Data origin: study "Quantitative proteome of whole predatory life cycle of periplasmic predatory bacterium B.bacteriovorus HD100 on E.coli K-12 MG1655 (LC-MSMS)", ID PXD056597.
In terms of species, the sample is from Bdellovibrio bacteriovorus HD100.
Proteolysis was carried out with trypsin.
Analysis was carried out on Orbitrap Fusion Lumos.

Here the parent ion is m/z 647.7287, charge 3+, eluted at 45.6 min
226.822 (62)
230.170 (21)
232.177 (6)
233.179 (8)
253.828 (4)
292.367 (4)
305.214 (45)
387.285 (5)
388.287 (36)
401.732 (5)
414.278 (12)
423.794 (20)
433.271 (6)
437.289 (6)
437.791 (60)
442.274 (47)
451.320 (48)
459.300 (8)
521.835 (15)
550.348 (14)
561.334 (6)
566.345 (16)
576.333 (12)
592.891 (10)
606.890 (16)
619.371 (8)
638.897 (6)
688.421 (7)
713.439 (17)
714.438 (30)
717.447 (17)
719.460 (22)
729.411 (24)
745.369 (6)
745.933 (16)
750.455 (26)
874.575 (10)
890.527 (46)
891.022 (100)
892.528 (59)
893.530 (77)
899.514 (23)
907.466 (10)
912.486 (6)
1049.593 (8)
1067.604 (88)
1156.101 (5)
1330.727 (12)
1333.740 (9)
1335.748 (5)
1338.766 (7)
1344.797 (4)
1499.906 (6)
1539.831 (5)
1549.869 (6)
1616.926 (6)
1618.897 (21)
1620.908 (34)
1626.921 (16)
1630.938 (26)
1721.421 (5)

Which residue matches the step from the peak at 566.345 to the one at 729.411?
Delta = 163.066; match: tyrosine (Y) (residue mass 163.063).

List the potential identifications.
#1 [TMTpro]-HK[TMTpro]PAGLYDK[TMTpro] 0.99

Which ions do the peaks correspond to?
305.214 → whole tag
414.278 → a(1)
437.791 → b(2)^2
442.274 → b(1)
451.320 → y(1)
521.835 → b(4)^2
550.348 → b(5)^2
566.345 → y(2)
606.890 → b(6)^2
688.421 → b(7)^2
729.411 → y(3)
745.933 → b(8)^2
750.455 → y(8)^2
874.575 → b(2)
899.514 → y(5)
1049.593 → y(7)-H2O
1067.604 → y(7)
1499.906 → y(8)

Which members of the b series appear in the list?
b1, b2, b4, b5, b6, b7 and b8.

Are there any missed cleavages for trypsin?
No missed cleavages.

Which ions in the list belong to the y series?
y1, y2, y3, y5, y7 and y8.

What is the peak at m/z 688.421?
Peak at m/z 688.421, assigned b(7)^2: the first 7 residues (HKPAGLY), charge 2+.